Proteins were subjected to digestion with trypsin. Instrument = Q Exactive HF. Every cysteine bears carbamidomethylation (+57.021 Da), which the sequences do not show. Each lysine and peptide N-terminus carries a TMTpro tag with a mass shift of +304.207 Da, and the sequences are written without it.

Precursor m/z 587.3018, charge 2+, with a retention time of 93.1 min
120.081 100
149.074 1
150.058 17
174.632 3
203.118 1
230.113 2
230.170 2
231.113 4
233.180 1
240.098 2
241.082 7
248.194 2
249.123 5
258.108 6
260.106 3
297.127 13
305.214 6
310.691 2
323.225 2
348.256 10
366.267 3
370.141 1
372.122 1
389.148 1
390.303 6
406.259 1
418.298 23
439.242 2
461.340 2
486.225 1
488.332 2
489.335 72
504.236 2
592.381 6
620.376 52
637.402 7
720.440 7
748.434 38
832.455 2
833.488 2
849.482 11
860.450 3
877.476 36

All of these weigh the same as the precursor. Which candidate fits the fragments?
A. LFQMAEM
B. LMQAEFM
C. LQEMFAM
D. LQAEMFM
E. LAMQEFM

Option E. Per candidate, the matched b and y ions number 2 for A, 5 for B, 2 for C, 4 for D and 7 for E.

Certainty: 0.99
Fragment annotation: {"150.058": "y1", "297.127": "y2", "418.298": "b1", "489.335": "b2", "620.376": "b3", "748.434": "b4", "877.476": "b5", "860.450": "b5-NH3", "390.303": "a1", "461.340": "a2", "592.381": "a3", "720.440": "a4", "849.482": "a5", "230.113": "QE-CO internal", "240.098": "QE-H2O internal", "258.108": "QE internal", "260.106": "MQ internal", "389.148": "MQE internal", "120.081": "imm F", "305.214": "whole tag"}